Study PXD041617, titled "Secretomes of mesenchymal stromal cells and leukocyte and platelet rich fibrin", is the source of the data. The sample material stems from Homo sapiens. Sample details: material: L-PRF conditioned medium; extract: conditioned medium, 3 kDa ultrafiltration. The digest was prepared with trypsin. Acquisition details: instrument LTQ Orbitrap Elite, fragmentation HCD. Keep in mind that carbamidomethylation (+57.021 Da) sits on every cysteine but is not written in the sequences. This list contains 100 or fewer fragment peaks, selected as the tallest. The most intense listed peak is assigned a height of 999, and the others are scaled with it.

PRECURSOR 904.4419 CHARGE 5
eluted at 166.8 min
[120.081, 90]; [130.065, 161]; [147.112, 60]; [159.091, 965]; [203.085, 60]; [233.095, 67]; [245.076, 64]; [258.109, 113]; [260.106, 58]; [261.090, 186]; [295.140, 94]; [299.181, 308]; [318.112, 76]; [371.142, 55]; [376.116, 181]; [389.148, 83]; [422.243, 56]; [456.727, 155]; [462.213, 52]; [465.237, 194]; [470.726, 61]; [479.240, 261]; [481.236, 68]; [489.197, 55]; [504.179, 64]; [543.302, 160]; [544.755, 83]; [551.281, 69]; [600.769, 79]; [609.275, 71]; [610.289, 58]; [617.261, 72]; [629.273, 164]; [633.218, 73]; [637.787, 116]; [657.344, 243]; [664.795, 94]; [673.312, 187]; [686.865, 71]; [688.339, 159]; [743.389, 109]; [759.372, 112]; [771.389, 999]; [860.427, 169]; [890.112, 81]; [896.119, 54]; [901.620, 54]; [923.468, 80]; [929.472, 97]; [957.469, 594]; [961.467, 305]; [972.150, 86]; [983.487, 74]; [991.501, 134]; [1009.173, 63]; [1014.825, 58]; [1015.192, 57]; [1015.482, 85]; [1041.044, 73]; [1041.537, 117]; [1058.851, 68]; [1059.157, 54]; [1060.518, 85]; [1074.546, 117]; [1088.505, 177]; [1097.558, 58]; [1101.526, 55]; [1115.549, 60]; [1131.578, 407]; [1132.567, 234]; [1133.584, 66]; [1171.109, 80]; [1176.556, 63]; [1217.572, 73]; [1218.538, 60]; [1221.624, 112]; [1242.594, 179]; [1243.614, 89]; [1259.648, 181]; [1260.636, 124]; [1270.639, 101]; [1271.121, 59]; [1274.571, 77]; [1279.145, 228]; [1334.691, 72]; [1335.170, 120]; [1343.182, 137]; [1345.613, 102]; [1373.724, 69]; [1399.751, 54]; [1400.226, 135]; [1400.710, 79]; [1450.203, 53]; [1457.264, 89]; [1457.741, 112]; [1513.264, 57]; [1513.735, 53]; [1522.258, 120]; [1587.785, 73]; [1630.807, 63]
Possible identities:
  RAAPFNNWMEGAMEDLQDTFIVHTIEEIQGLTTAHEQFK [firm]
Backbone bonds with an ion: 30 of 38
Protein's organism: Homo sapiens
Precursor neutral mass: 4517.173 Da
Residues the ladder does not order: R1-A3, P4-F5, D15-L16, H23-I25, Q37-F38
Ions assigned:
mz,ion
771.389,b_7
159.091,W immonium
957.469,b_8
1131.578,y_10
299.181,b_3
961.467,y_8
479.240,b_8++
657.344,b_6
1279.145,y_22++
673.312,b_12++
261.090,ME internal
1259.648,y_11
376.116,MED internal
1242.594,y_11-NH3
1088.505,b_9
860.427,y_7
629.273,b_11-NH3++
543.302,b_5
688.339,y_5
1343.182,y_23++
991.501,y_17++
1041.537,y_18++ iso1
1074.546,y_9
637.787,b_11++
258.109,EQ internal
1221.624,y_21++
759.372,y_6
743.389,a_7
1345.613,b_12
1270.639,y_22-NH3++
929.472,a_8
664.795,b_12-NH3++
120.081,F immonium
1457.264,y_25++
1060.518,a_9
389.148,MEGA internal
544.755,b_9++
1171.109,y_20++
600.769,b_10-NH3++
1274.571,b_11
318.112,MEG internal
1041.044,y_18++
1217.572,b_10
1334.691,y_23-NH3++
686.865,y_12++
609.275,b_10++
551.281,y_4
481.236,y_8++
233.095,ME-CO internal
245.076,ED internal
1630.807,y_14
470.726,b_8-NH3++
203.085,AM internal
147.112,y_1
1014.825,y_26+++
260.106,GAM internal
1097.558,y_19++
1513.264,y_26-NH3++
422.243,y_3
489.197,MEDL internal